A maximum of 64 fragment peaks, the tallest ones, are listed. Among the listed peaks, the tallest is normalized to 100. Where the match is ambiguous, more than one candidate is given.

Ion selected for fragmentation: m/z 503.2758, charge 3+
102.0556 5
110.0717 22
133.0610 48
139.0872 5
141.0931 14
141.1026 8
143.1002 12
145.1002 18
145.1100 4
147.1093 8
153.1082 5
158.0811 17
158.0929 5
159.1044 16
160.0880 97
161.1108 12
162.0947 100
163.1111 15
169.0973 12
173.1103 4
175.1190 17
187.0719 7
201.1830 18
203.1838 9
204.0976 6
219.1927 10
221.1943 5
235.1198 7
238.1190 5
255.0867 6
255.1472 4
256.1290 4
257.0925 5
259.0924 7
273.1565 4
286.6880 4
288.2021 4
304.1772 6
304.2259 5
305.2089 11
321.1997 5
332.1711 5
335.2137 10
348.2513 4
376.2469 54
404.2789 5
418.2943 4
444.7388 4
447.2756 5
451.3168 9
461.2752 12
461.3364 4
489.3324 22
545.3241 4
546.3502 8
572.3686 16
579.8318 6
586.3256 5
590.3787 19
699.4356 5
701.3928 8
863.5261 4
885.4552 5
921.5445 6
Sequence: (itraq8)-AITPPHPASQAN
How sure: high
Elemental formula: C59[13C]7H106N19[15N]O20
Monoisotopic mass: 1506.8097 Da
Error: -2.8 ppm
Backbone bonds with an ion: 7 of 11
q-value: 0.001
Protein's organism: Homo sapiens
Measured neutral mass: 1506.806 Da
What each peak is: 110.0717 (imm. H), 133.0610 (y1+), 187.0719 (y2-NH3+), 204.0976 (y2+), 238.1190 (internal PAS-H2O), 256.1290 (internal PAS), 332.1711 (internal PPH), 348.2513 (a1+), 376.2469 (b1+), 461.2752 (b6++), 461.3364 (a2+), 489.3324 (b2+), 545.3241 (b8++), 572.3686 (b3-H2O+), 579.8318 (b9-H2O++), 590.3787 (b3+), 921.5445 (b6+)

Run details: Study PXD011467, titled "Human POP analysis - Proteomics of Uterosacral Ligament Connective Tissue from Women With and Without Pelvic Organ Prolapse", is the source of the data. Source species: Homo sapiens. Sample details: material: uterosacral ligament connective tissue. Digestion of the proteins employed trypsin. What were the spectra measured on? Q Exactive.